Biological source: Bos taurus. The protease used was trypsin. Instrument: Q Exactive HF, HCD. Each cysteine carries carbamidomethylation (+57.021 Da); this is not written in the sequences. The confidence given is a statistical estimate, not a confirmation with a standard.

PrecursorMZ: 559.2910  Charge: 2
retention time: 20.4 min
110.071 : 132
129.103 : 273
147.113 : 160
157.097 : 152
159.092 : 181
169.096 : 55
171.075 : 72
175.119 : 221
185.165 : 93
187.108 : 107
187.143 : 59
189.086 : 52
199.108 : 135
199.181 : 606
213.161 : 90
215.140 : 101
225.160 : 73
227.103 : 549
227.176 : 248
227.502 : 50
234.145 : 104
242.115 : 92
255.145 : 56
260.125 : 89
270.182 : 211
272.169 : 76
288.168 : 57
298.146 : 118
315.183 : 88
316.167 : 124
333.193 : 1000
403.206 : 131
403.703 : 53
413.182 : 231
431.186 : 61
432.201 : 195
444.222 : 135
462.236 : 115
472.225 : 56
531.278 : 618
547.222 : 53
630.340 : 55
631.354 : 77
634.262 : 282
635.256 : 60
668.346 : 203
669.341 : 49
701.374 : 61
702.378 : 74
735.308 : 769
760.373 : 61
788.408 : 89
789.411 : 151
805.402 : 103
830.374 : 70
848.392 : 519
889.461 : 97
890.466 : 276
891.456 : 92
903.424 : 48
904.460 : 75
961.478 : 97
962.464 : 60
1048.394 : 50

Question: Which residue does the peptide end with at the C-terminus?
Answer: Arginine, i.e. R.

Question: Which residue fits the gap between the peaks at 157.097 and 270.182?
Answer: Gap: 113.085 | Match: leucine or isoleucine (L/I) | Residue mass: 113.084

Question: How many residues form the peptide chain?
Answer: Residue count: 10.

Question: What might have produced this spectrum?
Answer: GVILTSDCPR (prob. 0.99)

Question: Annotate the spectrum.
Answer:
129.103: a2
157.097: b2
175.119: y1
255.145: y2-NH3
270.182: b3
272.169: y2
432.201: y3
547.222: y4
634.262: y5
735.308: y6
830.374: y7-H2O
848.392: y7
961.478: y8

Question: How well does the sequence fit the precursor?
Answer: Referenced to the computed m/z of 559.2871, the error is +6.9 ppm.

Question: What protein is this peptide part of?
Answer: Enoyl-CoA delta isomerase 1, mitochondrial (ECI1, F1MTT7), residues 94 to 103 (other genes whose proteins hold it: 1).

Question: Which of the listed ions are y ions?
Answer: y1, y2, y3, y4, y5, y6, y7 and y8.